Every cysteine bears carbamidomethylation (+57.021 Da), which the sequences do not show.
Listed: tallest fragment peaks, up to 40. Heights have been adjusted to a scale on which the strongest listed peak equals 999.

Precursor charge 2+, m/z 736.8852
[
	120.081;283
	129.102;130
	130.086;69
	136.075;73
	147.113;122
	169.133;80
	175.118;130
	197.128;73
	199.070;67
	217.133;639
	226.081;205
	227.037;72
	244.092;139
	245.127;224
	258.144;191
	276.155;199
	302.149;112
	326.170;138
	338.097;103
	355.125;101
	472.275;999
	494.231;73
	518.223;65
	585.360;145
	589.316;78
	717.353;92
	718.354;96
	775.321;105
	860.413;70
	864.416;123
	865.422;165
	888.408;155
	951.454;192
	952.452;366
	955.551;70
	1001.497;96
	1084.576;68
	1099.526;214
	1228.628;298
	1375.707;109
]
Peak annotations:
147.113  y_1 +K
276.155  y_2 +E
472.275  y_4 +PV
585.360  y_5 +L
955.551  y_8 +EQL
1084.576  y_9 +E
1228.628  y_11 +GS
1375.707  y_12 +F
245.127  b_2 +PF
302.149  b_3 +G
518.223  b_5 +SE
775.321  b_7 +EQ
888.408  b_8 +L
1001.497  b_9 +L
129.102  y_1-H2O
130.086  y_1-NH3
258.144  y_2-H2O
217.133  a_2
860.413  a_8
169.133  internal-PV-CO
197.128  internal-PV
326.170  internal-PVE
120.081  F immonium
Matches:
1. PFGSEEQLLPVEK, probability 99%
Mods: none | Molecular formula: C67H105N15O22 | Backbone bonds with an ion: 10 of 12 | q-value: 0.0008 | Protein match: U5 small nuclear ribonucleoprotein 200 kDa helicase (SNRNP200, O75643) | Residues: 454-466 | Measured neutral mass: 1471.756 Da | Order taken from the database: E6-Q7, P10-V11

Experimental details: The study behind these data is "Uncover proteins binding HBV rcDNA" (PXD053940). organism=Homo sapiens. Recorded for this sample: strain: HepG2-NTCP-K7; material: cell extract; time: 5 min; extract: streptavidin bead pull-down, urea elution. The peptides come from proteins digested with trypsin. Instrument used: Orbitrap Exploris 480. Fragmentation used: HCD.